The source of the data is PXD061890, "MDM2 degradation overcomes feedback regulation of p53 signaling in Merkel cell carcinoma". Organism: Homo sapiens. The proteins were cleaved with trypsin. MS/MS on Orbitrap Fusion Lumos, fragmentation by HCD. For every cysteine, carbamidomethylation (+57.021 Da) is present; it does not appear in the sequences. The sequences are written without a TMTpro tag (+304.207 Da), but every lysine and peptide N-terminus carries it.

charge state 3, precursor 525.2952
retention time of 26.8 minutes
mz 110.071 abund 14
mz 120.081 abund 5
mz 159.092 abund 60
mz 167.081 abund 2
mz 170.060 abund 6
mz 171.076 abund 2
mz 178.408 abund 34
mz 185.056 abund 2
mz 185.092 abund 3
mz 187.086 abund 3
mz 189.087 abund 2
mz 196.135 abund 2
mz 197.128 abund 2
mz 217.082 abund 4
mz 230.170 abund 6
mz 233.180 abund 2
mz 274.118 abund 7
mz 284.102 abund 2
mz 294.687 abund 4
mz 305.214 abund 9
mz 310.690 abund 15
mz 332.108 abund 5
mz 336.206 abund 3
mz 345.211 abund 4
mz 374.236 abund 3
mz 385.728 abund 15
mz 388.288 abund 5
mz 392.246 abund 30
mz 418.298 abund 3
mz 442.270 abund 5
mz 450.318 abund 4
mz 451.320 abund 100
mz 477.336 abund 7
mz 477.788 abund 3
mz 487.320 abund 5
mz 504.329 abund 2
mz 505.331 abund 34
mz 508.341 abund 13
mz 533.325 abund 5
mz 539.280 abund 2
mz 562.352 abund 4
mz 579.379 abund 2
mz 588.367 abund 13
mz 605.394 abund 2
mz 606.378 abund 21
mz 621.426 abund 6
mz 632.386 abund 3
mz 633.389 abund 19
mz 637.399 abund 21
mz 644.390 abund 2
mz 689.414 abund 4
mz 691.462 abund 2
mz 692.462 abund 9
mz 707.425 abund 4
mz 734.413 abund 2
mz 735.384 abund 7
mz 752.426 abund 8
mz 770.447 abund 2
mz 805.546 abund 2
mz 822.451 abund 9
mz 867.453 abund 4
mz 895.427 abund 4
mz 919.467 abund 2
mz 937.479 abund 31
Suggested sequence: SITTDDWK
Assignment confidence: very high, 99%
Could also be: n/a
PTMs: only the fixed ones | Calculated monoisotopic mass: 1572.8645 Da | Precursor error: -0.4 ppm | Explained intensity: 63% | Bonds covered: 7 of 7 | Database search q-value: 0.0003 | Measured neutral mass: 1572.864 Da | Order not shown by the fragments: none
What each peak is: y1 = 451.32; immonium W = 159.09; b2 = 505.33; b6 = 937.48; b1 = 392.25; b3 = 606.38; y2 = 637.40; y2-NH3²⁺ = 310.69; b3-H2O = 588.37; b5 = 822.45; whole tag = 305.21; y3 = 752.43; a2 = 477.34; int(TDD) = 332.11; b2-H2O = 487.32; b4 = 707.43; y4 = 867.45; int(TD) = 217.08; b4-H2O = 689.41; int(TD-CO) = 189.09; b6-H2O = 919.47; y3-H2O = 734.41
Probably co-isolated: SIQHLALGK, 3+, precursor 525.67. Ions: y2 = 508.34; y3 = 621.43; b3 = 633.39; y4 = 692.46; b4 = 770.45; y5 = 805.55